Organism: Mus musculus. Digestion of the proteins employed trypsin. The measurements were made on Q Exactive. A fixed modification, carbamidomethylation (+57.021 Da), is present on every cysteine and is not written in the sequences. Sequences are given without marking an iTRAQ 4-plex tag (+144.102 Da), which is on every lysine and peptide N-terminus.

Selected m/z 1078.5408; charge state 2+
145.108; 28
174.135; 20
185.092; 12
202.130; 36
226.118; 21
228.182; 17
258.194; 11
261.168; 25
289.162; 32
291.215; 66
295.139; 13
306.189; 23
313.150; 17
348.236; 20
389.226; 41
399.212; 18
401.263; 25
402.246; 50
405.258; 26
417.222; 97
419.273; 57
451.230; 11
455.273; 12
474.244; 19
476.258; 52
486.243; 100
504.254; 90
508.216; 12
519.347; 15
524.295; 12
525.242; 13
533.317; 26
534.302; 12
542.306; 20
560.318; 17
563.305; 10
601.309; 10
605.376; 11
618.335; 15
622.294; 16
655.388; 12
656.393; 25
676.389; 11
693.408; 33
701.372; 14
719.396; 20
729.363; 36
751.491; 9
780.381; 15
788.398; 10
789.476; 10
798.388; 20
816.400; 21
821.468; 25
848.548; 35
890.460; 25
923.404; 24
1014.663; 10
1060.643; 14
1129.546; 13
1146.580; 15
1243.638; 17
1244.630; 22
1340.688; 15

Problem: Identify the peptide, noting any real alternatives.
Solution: GSQSPQSPPGAQGNWNQK
Posterior probability: 99%

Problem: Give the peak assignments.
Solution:
- b4-H2O, 486.243
- b3, 417.222
- b4, 504.254
- y1, 291.215
- y2, 419.273
- a4, 476.258
- y2-NH3, 402.246
- a3, 389.226
- b6, 729.363
- b1, 202.130
- b2, 289.162
- intact tag, 145.108
- y3, 533.317
- y2-H2O, 401.263
- a2, 261.168
- y6, 890.460
- int PQ, 226.118
- b7, 816.400
- y4, 719.396
- a1, 174.135
- b7-H2O, 798.388
- b3-H2O, 399.212
- y10, 1243.638
- int QSP, 313.150
- y11, 1340.688
- y9, 1146.580
- a6, 701.372
- int PGAQGN, 525.242
- y9-NH3, 1129.546
- int QSP-H2O, 295.139
- int SP, 185.092
- int PPGAQ, 451.230
- b5, 601.309
- a7, 788.398

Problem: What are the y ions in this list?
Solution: y1, y2, y3, y4, y6, y9, y10 and y11.

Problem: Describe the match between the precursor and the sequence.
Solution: Error in ppm: +0.9 (calculated m/z 1078.5398).

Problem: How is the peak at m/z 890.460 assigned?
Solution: At m/z 890.460: y6, corresponding to the last 6 residues (GNWNQK), charge 1+.